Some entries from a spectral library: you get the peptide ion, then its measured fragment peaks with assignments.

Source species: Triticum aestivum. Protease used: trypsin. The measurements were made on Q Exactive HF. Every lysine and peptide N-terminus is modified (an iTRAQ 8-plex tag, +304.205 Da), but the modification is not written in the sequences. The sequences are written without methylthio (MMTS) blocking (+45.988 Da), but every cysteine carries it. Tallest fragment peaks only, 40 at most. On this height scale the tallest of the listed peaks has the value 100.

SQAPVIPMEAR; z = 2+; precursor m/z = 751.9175
110.0713 : 11%
141.0929 : 16%
141.1019 : 10%
143.1015 : 14%
145.1000 : 13%
145.1089 : 16%
158.0921 : 12% [y1-NH3]
175.1186 : 50% [y1]
197.1283 : 13% [internal PV]
201.1840 : 43%
203.1833 : 18%
209.4914 : 21%
219.1931 : 18%
221.1936 : 11%
246.1554 : 57% [y2]
358.1428 : 14% [internal PME]
374.2323 : 22%
392.2407 : 27% [b1]
429.1788 : 12% [internal PMEA]
502.2902 : 13% [b2-H2O]
520.2990 : 38% [b2]
563.3415 : 12% [a3]
570.3464 : 15%
586.2627 : 27% [y5-NH3]
591.3379 : 38% [b3]
603.2901 : 40% [y5]
619.3707 : 13%
720.3098 : 9%
742.9114 : 17% [p-H2O^2]
787.4537 : 20% [b5]
900.5391 : 20% [b6]
912.4955 : 75% [y8]
983.5311 : 31% [y9]
1094.5664 : 10% [y10-NH3]
1111.5848 : 20% [y10]
1198.6213 : 100%
1284.6409 : 19%
1342.7061 : 10%
1358.7314 : 12%
1360.7214 : 14%
Confidence in the match: confident

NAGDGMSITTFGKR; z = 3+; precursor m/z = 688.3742
136.0749 : 28%
141.0925 : 27%
141.1016 : 37%
143.1000 : 43%
143.1080 : 25%
145.0998 : 46%
145.1084 : 32%
147.1087 : 35%
158.0916 : 31% [y1-NH3]
159.1030 : 41%
161.1100 : 35%
163.1102 : 38%
169.0964 : 44%
175.1184 : 70% [y1]
201.1747 : 47%
201.1825 : 97%
203.1833 : 78%
208.8990 : 58%
219.1945 : 62%
221.1932 : 33%
268.1644 : 28%
305.2097 : 29% [cleaved tag]
325.1862 : 61%
419.2510 : 66% [b1]
599.3332 : 39%
662.3356 : 39% [b4]
682.3691 : 25% [p-H2O^3]
683.0341 : 33%
701.3901 : 41% [y10^2]
719.3557 : 44% [b5]
879.4655 : 41%
879.9556 : 100%
912.5507 : 28% [y5]
922.9639 : 32%
937.4203 : 31% [b7]
951.5037 : 26%
951.9973 : 38%
960.0011 : 29%
1013.5939 : 46% [y6]
1213.7170 : 25% [y8]
Confidence in the match: confident

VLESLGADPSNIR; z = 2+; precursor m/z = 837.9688
141.0926 : 4%
143.0995 : 5%
145.0996 : 5%
145.1088 : 4%
147.1092 : 4%
175.1184 : 12% [y1]
201.1833 : 8%
203.1829 : 5%
219.1947 : 3%
221.1931 : 2%
288.2019 : 2% [y2]
299.1338 : 4% [internal PSN]
304.2245 : 3%
305.2088 : 5% [cleaved tag]
376.2452 : 11%
376.2814 : 5% [a1]
384.2231 : 3%
404.2766 : 24% [b1]
517.3615 : 8% [b2]
562.3275 : 3%
568.3203 : 4% [y5-H2O]
569.3013 : 7% [y5-NH3]
586.3288 : 100% [y5]
614.3588 : 2%
646.4027 : 9% [b3]
676.3666 : 6%
733.4324 : 4% [b4]
829.4103 : 4% [y8]
903.5391 : 2% [b6]
974.5764 : 2% [b7]
998.5379 : 10%
1029.5278 : 6% [y10]
1089.6024 : 18% [b8]
1112.5764 : 5%
1158.5696 : 6% [y11]
1271.6556 : 13% [y12]
1298.6560 : 6%
1369.6969 : 10%
1370.7144 : 16% [b11-NH3]
1456.7344 : 2%
Confidence in the match: confident

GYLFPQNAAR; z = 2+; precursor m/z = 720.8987
136.0754 : 12% [imm(Y)]
141.0929 : 10%
145.0999 : 12%
145.1092 : 10%
163.1107 : 10%
175.1185 : 38% [y1]
194.9773 : 10%
201.1838 : 55%
203.1835 : 16%
205.1899 : 10%
208.5812 : 16%
208.5932 : 37%
219.1940 : 17%
221.1941 : 10%
226.1182 : 16%
244.1289 : 11%
303.2956 : 13%
333.1703 : 14%
340.1612 : 24% [internal PQN]
362.2319 : 34% [b1]
376.2450 : 10%
382.6728 : 10%
497.3004 : 24% [a2]
525.2937 : 35% [b2]
638.3773 : 18% [b3]
639.3174 : 13% [y6-NH3]
656.3462 : 36% [y6]
757.4461 : 10%
785.4475 : 25% [b4]
803.4124 : 25% [y7]
916.4964 : 24% [y8]
1079.5542 : 21% [y9]
1136.5834 : 100%
1222.5875 : 16%
1223.6007 : 17%
1278.6686 : 10%
1296.6825 : 19%
1298.6843 : 20%
1300.6859 : 13%
1453.0219 : 10%
Confidence in the match: confident

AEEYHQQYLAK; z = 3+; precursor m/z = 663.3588
101.0709 : 11% [imm(Q)]
110.0711 : 100% [imm(H)]
136.0752 : 28% [imm(Y)]
141.0928 : 11%
143.0999 : 8%
143.1085 : 9%
145.1000 : 14%
145.1089 : 18%
147.1089 : 9%
159.1033 : 9%
175.1182 : 12%
201.1841 : 35%
203.1833 : 20%
209.7480 : 9%
209.7600 : 20%
219.1941 : 36%
221.1937 : 17%
305.2085 : 9% [cleaved tag]
376.2448 : 16% [b1]
451.3151 : 32% [y1]
467.7300 : 12% [b5^2]
476.2430 : 20%
505.2889 : 22% [b2]
522.3503 : 36% [y2]
531.7593 : 26% [b6^2]
536.7778 : 10%
541.6173 : 8%
595.7871 : 28% [b7^2]
606.3362 : 10% [a3]
634.3294 : 46% [b3]
635.4350 : 22% [y3]
657.6865 : 8% [p-NH3^3]
677.3192 : 17% [b8^2]
769.3964 : 12% [a4]
797.3939 : 51% [b4]
798.4997 : 21% [y4]
842.4254 : 9%
906.4548 : 11% [a5]
934.4524 : 21% [b5]
1120.5719 : 8%
Confidence in the match: confident